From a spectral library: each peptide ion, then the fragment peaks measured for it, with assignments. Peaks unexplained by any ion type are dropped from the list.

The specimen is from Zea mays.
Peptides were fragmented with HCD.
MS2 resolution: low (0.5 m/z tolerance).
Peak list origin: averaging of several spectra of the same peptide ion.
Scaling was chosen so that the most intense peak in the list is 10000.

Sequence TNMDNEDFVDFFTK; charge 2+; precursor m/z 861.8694
1. 147.09/2668 <y_1>
2. 198.12/1289 <b_2-H2O>
3. 199.11/1794 <b_2-NH3>
4. 216.10/10000 <b_2>
5. 230.19/1160 <y_2-H2O>
6. 248.19/3484 <y_2>
7. 330.24/1550 <b_3-NH3>
8. 347.19/1370 <b_3>
9. 395.35/3684 <y_3>
10. 445.21/1545 <b_4-NH3>
11. 462.23/1210 <b_4>
12. 542.32/5249 <y_4>
13. 543.35/1960 <y_4 13C>
14. 657.40/6270 <y_5>
15. 658.48/2366 <y_5 13C>
16. 688.33/1829 <b_6-NH3>
17. 756.46/3064 <y_6>
18. 757.54/1193 <y_6 13C>
19. 903.58/3511 <y_7>
20. 904.53/1998 <y_7 13C>
21. 1018.57/3699 <y_8>
22. 1019.64/2487 <y_8 13C>
23. 1147.54/2781 <y_9>
24. 1148.56/1290 <y_9 13C>
25. 1261.66/2190 <y_10>
26. 1262.62/1687 <y_10 13C>
27. 1376.73/2556 <y_11>
28. 1377.68/2194 <y_11 13C>
29. 1507.74/1758 <y_12>
30. 1508.74/1132 <y_12 13C>
Chance of being right: 0.99

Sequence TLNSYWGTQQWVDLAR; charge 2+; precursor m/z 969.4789
1. 136.05/2910 <immonium Y>
2. 158.14/1088 <y_1-NH3>
3. 159.13/1985 <immonium W>
4. 175.13/3123 <y_1>
5. 187.16/4600 <a_2>
6. 197.21/1987 <b_2-H2O>
7. 215.19/3528 <b_2>
8. 246.27/1152 <y_2>
9. 329.22/1804 <b_3>
10. 359.31/3337 <y_3>
11. 398.27/1541 <b_4-H2O>
12. 474.43/2339 <y_4>
13. 551.43/1162 <a_5>
14. 561.46/1037 <b_5-H2O>
15. 573.40/1979 <y_5>
16. 759.52/2046 <y_6>
17. 887.60/2037 <y_7>
18. 1015.63/1597 <y_8>
19. 1116.77/2072 <y_9>
20. 1117.72/1730 <y_9 13C>
21. 1173.71/10000 <y_10>
22. 1174.72/3398 <y_10 13C>
23. 1359.78/8218 <y_11>
24. 1360.75/3882 <y_11 13C>
25. 1464.85/1195 <b_12>
26. 1522.94/1512 <y_12>
27. 1523.87/1131 <y_12 13C>
Chance of being right: 0.99

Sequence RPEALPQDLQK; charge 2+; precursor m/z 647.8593
1. 129.12/2036 <a_1 or y_1-H2O>
2. 147.12/2163 <y_1>
3. 254.16/857 <b_2>
4. 257.16/1205 <y_2-H2O>
5. 258.16/2336 <y_2-NH3>
6. 275.23/1148 <y_2>
7. 383.25/519 <b_3>
8. 388.34/1369 <y_3>
9. 454.34/2777 <b_4>
10. 503.41/570 <y_4>
11. 550.46/335 <b_5-NH3>
12. 567.37/5509 <b_5>
13. 568.30/1864 <b_5 13C>
14. 638.79/1089 <p-H2O++>
15. 728.50/1748 <y_6>
16. 729.45/497 <y_6 13C>
17. 764.48/383 <a_7>
18. 792.52/1262 <b_7>
19. 793.46/451 <b_7 13C>
20. 889.53/503 <b_8-H2O>
21. 890.52/975 <b_8-NH3>
22. 907.53/10000 <b_8>
23. 908.54/3174 <b_8 13C>
24. 992.60/318 <a_9>
25. 1003.68/368 <b_9-NH3>
26. 1020.59/3575 <b_9>
27. 1021.60/1265 <b_9 13C>
28. 1138.60/468 <y_10>
29. 1148.63/2177 <b_10>
30. 1149.67/1287 <b_10 13C>
Chance of being right: 0.99